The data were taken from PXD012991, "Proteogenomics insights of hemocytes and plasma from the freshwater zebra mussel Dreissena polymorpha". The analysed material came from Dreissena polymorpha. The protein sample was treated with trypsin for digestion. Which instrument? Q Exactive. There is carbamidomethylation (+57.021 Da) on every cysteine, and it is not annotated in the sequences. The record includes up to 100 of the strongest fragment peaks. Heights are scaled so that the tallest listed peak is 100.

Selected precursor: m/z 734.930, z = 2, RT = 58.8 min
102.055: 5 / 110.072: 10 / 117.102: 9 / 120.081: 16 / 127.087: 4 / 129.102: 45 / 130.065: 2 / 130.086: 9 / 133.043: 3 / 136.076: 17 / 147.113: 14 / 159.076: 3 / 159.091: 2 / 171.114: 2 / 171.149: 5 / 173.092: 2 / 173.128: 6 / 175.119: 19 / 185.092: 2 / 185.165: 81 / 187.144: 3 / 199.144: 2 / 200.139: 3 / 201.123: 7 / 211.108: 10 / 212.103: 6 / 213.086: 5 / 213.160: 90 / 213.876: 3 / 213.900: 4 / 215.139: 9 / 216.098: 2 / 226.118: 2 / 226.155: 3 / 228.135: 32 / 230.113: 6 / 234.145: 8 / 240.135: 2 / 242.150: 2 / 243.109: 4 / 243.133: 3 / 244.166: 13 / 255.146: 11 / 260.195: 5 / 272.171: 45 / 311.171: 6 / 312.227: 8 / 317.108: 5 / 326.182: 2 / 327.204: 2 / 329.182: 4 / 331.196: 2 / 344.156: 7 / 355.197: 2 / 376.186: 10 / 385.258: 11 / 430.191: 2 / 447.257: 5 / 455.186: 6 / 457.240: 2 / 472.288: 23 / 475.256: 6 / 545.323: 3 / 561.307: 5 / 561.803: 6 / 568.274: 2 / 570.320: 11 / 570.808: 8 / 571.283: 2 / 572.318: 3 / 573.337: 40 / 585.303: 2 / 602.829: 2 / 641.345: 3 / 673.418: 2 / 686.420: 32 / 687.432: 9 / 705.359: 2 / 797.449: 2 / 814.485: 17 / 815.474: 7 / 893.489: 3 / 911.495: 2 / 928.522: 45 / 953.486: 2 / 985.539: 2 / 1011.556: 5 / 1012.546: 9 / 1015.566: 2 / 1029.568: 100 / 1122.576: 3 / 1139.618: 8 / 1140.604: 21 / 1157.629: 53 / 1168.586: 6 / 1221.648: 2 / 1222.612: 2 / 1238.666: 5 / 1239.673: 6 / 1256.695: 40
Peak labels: 171.149 (internal-VV-CO) | 173.128 (internal-SL-CO) | 175.119 (y1) | 185.165 (a2) | 187.144 (internal-LT-CO) | 199.144 (internal-VV) | 200.139 (internal-VQ-CO) | 201.123 (internal-SL) | 212.103 (internal-QT-H2O) | 213.160 (b2) | 215.139 (internal-LT) | 216.098 (internal-TN) | 228.135 (internal-VQ) | 230.113 (internal-QT) | 242.150 (internal-QL) | 243.109 (internal-NQ) | 255.146 (y2-NH3) | 272.171 (y2) | 311.171 (internal-VQT-H2O) | 312.227 (b3) | 327.204 (internal-VVQ) | 329.182 (internal-VQT) | 344.156 (internal-QTN) | 385.258 (y3) | 457.240 (internal-TNQL) | 472.288 (y4) | 570.808 (y10-NH3++) | 573.337 (y5) | 686.420 (y6) | 797.449 (y7-NH3) | 814.485 (y7) | 911.495 (y8-NH3) | 928.522 (y8) | 1011.556 (y9-H2O) | 1012.546 (y9-NH3) | 1029.568 (y9) | 1139.618 (y10-H2O) | 1140.604 (y10-NH3) | 1157.629 (y10) | 1239.673 (y11-NH3) | 1256.695 (y11)
Likeliest peptide: LVVQTNQLTSLPR [99%]
Modified residues: none | Explained intensity: 70% | Bonds covered: 11 of 12 | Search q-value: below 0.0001 | From protein: Protein Sur-8 homolog (DPMN_000923, A0A9D4RSK7) | Protein's organism: Dreissena polymorpha